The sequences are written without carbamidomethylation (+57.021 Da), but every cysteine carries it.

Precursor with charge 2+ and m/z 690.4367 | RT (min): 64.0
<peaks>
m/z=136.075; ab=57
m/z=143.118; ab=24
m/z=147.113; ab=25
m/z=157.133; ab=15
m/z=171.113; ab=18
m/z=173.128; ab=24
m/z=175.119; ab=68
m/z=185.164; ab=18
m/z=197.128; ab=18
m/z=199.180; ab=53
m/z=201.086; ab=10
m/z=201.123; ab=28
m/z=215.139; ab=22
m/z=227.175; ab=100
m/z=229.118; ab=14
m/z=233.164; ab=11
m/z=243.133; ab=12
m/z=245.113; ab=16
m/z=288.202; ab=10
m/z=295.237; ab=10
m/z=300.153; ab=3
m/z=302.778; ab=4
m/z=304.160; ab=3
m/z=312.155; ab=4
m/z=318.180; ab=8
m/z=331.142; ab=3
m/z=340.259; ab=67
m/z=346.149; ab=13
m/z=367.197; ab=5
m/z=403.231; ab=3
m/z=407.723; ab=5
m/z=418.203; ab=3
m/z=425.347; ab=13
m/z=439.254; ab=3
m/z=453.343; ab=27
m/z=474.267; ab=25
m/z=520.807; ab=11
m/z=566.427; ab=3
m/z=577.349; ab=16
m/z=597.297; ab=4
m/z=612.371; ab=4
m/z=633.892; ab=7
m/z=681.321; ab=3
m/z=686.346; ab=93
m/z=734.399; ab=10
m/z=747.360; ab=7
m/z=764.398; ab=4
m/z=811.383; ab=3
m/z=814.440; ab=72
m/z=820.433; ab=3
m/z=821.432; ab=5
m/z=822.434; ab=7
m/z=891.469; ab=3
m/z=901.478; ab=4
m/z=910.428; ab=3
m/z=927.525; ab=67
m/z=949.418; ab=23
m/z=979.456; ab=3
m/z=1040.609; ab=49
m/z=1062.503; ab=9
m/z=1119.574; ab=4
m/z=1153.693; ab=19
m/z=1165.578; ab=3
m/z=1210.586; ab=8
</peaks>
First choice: ILILIKPDAVER (near certain)
Mods: none; Calculated monoisotopic mass: 1378.8548 Da; Precursor mass error: +2.9 ppm; Share of listed intensity explained: 66%; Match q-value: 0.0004
Ion assignments: int. AV-CO at 143.118, int. AV at 171.113, y1 at 175.119, a2 at 199.180, int. VE-CO at 201.123, b2 at 227.175, int. VE at 229.118, int. AVE at 300.153, y2 at 304.160, b3 at 340.259, y3 at 403.231, y7++ at 407.723, a4 at 425.347, b4 at 453.343, y4 at 474.267, y9++ at 520.807, b5 at 566.427, y10++ at 577.349, y11++ at 633.892, y6 at 686.346, y7 at 814.440, y8 at 927.525, y9 at 1040.609, y10 at 1153.693

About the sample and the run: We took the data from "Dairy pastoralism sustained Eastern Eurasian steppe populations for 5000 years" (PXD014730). Proteolysis was carried out with trypsin. Measurements were performed with Q Exactive as the instrument.